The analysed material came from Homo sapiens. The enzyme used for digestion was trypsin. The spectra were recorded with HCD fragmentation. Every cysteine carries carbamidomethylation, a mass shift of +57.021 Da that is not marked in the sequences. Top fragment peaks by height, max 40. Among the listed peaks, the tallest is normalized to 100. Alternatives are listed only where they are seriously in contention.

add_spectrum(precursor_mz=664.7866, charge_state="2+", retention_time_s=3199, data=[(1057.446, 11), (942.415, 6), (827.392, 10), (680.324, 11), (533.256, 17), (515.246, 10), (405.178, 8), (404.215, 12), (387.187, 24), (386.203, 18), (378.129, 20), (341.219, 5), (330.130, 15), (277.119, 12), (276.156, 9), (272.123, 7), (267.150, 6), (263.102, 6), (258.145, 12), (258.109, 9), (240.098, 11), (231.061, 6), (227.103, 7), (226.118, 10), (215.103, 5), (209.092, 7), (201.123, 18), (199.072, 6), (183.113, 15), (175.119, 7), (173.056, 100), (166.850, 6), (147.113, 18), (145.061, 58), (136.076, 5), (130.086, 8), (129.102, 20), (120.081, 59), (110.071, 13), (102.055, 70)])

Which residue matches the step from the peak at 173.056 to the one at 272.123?
The match is valine (V): gap 99.067, residue mass 99.068.

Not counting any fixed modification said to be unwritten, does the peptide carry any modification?
Yes - carbamylation on the N-terminus.

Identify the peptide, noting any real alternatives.
[+43.0058]-EVDDFFEQEK
Match probability: 0.99

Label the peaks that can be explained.
102.055 imm(E), 120.081 imm(F), 129.102 y1-H2O+, 130.086 y1-NH3+, 145.061 a1+, 147.113 y1+, 173.056 b1+, 215.103 int VD, 231.061 int DD, 240.098 int EQ-H2O, 258.109 int EQ, 258.145 y2-H2O+, 263.102 int DF, 272.123 b2+, 276.156 y2+, 277.119 int FE, 330.130 int VDD, 378.129 int DDF, 386.203 y3-H2O+, 387.187 y3-NH3+, 404.215 y3+, 405.178 int FEQ, 515.246 y4-H2O+, 533.256 y4+, 680.324 y5+, 827.392 y6+, 942.415 y7+, 1057.446 y8+

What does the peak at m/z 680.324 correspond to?
That's y5+ at m/z 680.324, in other words the last 5 residues (FEQEK), charge 1+.